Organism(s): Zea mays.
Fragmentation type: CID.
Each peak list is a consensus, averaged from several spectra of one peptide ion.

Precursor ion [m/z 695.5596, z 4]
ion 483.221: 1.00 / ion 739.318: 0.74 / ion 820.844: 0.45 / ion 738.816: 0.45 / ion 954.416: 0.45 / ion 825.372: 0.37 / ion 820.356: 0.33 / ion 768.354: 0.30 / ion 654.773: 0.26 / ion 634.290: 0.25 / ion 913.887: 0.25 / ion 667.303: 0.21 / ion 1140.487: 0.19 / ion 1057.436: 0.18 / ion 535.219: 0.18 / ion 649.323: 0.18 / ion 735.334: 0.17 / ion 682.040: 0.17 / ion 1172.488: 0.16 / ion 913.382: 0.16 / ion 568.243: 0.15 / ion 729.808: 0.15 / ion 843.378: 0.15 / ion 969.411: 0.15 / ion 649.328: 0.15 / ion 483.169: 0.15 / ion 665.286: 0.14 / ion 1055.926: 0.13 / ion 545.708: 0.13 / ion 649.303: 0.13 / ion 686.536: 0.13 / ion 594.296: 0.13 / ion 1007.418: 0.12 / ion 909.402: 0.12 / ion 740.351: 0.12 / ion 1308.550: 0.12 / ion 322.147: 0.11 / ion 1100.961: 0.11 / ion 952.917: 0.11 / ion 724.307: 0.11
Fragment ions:
ion	m/z
y4	535.219
y5 +V	634.290
y6 +T	735.334
y8 +SS	909.402
y11 +HFD	1308.550
y11++	654.773
y13++ +PA	738.816
y14++ +Y	820.356
y15++ +W	913.382
b4	483.221
b6 +PS	667.303
b7 +T	768.354
b8 +G	825.372
b9 +E	954.416
b10 +W	1140.487
y13-H2O++	729.808
y16-NH3++	969.411
b6-H2O	649.303
a7	740.351
int. PAHFD	568.243
y13++ iso1	739.318
y14++ iso1	820.844
y15++ iso1	913.887
Match: DRPNPSTGEWYPAHFDSSTVDNMR, very strong, 99%
Modified residues: none
Elemental formula: C119H171N35O41S
Monoisotopic mass: 2778.2092 Da
Cleavages seen: 12 of 23
Order not shown by the fragments: D1-N4, P5-S6, P12-A13, H14-D16, D21-R24